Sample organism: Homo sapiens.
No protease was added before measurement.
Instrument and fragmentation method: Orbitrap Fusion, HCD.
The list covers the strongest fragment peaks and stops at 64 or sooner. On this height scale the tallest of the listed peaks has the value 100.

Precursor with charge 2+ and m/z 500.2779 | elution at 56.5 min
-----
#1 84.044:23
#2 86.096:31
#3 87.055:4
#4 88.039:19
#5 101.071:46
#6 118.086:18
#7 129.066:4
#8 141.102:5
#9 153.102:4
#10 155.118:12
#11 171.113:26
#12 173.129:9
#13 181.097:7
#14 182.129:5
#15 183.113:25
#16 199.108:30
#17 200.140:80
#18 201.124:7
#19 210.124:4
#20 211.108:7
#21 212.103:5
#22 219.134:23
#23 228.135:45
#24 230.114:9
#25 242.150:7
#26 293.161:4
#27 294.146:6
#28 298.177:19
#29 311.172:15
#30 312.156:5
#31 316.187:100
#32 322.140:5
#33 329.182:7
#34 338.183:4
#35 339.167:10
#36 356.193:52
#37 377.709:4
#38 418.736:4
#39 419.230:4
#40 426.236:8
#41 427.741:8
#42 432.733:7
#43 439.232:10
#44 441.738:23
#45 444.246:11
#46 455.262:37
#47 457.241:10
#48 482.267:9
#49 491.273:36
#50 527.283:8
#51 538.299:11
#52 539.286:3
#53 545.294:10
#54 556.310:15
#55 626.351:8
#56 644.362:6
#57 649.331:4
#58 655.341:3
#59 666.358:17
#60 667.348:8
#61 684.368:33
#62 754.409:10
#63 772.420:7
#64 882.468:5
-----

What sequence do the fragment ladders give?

With m/z 500.2779 and charge 2+, the precursor has a neutral mass of 998.541 Da.

y ladder, starting at 19.018 for water plus a proton, read from the C-terminus:
y1 118.086: +99.068 = V
y2 219.134: +101.048 = T
y3 316.187: +97.053 = P
y4 444.246: +128.059 = Q
y5 545.294: +101.048 = T
y6 644.362: +99.068 = V
y7 772.420: +128.058 = Q
Taking the last y ion from MH+ leaves 227.13 = a gap, perhaps A + R, or L/I + N, or Q + V

The b ladder begins at 1.007 (a proton) and is read from the N-terminus:
b2 228.135: +227.128 = a gap, perhaps A + R, or L/I + N, or Q + V
b3 356.193: +128.058 = Q
b4 455.262: +99.069 = V
b5 556.310: +101.048 = T
b6 684.368: +128.058 = Q
b8 882.468: +198.100 = a gap, perhaps P + T
Last b ion to MH+ minus water: 99.07 = V

These steps get as far as [227.128]QVTQPTV, leaving the gaps open.

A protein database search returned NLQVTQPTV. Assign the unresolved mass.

Gap 227.128 -> NL (227.127)
Total: 998.540 Da calculated, 998.541 Da from the precursor.

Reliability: high, 99%
Identified fragments:
y1 118.086
y2 219.134
y3 316.187
y4 444.246
y5 545.294
y6 644.362
y7 772.420
b2 228.135
b3 356.193
b4 455.262
b5 556.310
b6 684.368
b8 882.468
y2-H2O 201.124
y3-H2O 298.177
y4-H2O 426.236
y5-H2O 527.283
y6-H2O 626.351
y7-H2O 754.409
b2-H2O 210.124
b2-NH3 211.108
b3-H2O 338.183
b3-NH3 339.167
b5-H2O 538.299
b5-NH3 539.286
b6-H2O 666.358
b6-NH3 667.348
a1 87.055
a2 200.140
precursor-H2O^2+ 491.273
internal PT-CO 171.113
internal PT-H2O 181.097
internal PT 199.108
internal TQ-H2O 212.103
internal TQ 230.114
internal LQ 242.150
internal QVT-H2O 311.172
internal QVT 329.182
internal QVTQ 457.241
immonium Q-NH3 84.044
immonium L/I 86.096
immonium Q 101.071